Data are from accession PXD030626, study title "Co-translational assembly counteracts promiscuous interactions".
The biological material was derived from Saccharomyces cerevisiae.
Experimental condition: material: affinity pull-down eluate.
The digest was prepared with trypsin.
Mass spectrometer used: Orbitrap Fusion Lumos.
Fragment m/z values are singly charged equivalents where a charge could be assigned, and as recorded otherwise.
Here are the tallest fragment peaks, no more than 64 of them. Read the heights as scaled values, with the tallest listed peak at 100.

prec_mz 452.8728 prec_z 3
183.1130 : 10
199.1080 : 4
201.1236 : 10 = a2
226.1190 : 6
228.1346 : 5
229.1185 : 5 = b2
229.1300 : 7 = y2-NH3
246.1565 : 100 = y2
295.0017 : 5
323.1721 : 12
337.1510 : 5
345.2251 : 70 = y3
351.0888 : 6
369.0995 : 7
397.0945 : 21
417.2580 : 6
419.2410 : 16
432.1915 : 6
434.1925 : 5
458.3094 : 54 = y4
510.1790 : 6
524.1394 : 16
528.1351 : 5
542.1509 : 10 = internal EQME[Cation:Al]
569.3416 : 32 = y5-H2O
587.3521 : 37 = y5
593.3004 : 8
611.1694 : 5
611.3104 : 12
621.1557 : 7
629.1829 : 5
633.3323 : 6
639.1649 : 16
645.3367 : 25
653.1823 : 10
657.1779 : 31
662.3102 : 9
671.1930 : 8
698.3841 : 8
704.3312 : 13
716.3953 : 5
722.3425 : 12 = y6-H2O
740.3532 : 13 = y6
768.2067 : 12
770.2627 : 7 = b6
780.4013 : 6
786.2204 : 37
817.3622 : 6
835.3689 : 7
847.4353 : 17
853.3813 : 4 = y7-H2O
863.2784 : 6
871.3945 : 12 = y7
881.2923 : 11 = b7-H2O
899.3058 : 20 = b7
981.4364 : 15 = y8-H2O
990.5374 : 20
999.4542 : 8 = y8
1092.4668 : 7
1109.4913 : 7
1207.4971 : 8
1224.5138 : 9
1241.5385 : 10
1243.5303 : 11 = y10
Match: LDEQMEELVAR plus an aluminium ion in place of three protons (+23.958 Da), site not determined
Estimated probability: 0.90
Other contenders: none found
Source protein: Acetyl-CoA carboxylase (ACC1, Q00955) | Species: Saccharomyces cerevisiae | Neutral mass: 1355.597 Da